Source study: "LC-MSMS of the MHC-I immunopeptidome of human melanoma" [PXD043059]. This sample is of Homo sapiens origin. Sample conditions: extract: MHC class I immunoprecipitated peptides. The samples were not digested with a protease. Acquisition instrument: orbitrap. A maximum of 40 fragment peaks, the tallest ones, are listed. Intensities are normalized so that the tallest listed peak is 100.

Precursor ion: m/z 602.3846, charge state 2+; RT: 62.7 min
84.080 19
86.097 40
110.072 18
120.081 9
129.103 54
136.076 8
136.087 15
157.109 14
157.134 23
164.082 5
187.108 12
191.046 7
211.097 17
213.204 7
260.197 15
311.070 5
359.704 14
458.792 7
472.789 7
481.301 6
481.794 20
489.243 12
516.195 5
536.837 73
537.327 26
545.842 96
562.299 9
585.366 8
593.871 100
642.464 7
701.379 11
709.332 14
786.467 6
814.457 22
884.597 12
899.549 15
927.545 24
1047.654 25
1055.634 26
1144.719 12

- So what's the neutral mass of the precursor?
  Result 1202.755 Da; calc: (m/z − 1.00728) × 2.

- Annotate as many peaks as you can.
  {"imm K-NH3": 84.080, "imm L/I": 86.097, "imm Y": 136.076, "y2": 260.197, "b5^2": 359.704, "b7^2": 472.789, "b8^2": 536.837, "b4": 562.299, "p-NH3^2": 593.871, "y5": 642.464, "b5-NH3": 701.379, "b6-NH3": 814.457, "y7": 884.597, "b7-NH3": 927.545, "y8": 1047.654, "b8-NH3": 1055.634}

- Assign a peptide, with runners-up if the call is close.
  RYLERLIKL [very strong, 99%]

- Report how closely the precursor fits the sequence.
  theoretical_mz=602.3822; error=+3.9 ppm.